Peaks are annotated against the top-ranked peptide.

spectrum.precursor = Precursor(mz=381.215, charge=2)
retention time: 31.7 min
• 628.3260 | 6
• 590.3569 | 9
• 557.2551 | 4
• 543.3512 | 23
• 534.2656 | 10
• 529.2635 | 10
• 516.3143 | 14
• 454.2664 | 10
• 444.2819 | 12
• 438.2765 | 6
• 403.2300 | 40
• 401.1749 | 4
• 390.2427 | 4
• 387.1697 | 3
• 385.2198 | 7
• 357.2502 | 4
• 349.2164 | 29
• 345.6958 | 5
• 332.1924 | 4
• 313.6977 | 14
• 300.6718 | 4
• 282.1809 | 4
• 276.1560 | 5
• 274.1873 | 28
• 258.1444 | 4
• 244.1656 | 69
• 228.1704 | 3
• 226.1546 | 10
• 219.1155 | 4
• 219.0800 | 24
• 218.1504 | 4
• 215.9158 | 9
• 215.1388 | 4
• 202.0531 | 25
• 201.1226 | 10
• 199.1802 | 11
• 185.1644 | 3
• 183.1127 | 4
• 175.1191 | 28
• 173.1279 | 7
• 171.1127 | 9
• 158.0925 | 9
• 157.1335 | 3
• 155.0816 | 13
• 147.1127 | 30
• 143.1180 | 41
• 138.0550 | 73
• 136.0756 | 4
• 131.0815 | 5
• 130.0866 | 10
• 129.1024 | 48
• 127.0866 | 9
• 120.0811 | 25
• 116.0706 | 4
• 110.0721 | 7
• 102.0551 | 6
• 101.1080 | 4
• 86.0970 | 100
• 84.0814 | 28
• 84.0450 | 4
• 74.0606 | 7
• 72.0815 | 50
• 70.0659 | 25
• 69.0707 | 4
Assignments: 147.11 y1 +K; 244.17 y2 +P; 357.25 y3 +L; 444.28 y4 +S; 543.35 y5 +V; 345.70 y6^2 +M[+15.9949]; 219.08 b2 +AM[+15.9949]; 129.10 y1-H2O; 130.09 y1-NH3; 226.15 y2-H2O; 313.70 y6-CH4SO^2; 155.08 b2-CH4SO; 387.17 b4-H2O; 454.27 b5-CH4SO; 349.22 precursor-CH4SO^2; 70.07 immonium P; 72.08 immonium V; 84.08 immonium K-NH3; 86.10 immonium L/I; 101.11 immonium K
Putative IDs: {"AM[+15.9949]VSLPK": "99%"}
Monoisotopic mass: 760.4153 Da
Matched intensity: 51%
Cleavages seen: 6 of 6
Protein match: 40S ribosomal protein S4 (Esi_0162_0045, D7FLZ5)
Residues: 234-240
Precursor neutral mass: 760.415 Da
Order not fixed by the main ion series: none

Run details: Sample species: Ectocarpus siliculosus. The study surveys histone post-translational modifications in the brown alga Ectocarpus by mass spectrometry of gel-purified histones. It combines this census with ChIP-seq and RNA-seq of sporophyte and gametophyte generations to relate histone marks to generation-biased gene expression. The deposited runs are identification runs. The sample: strain: Ec32; material: histones from isolated nuclei; extract: acid-extracted histones, SDS-PAGE gel band, protease digest. The peptides result from digestion with trypsin. The measurements used Q Exactive HF-X as the mass spectrometer and HCD for fragmentation.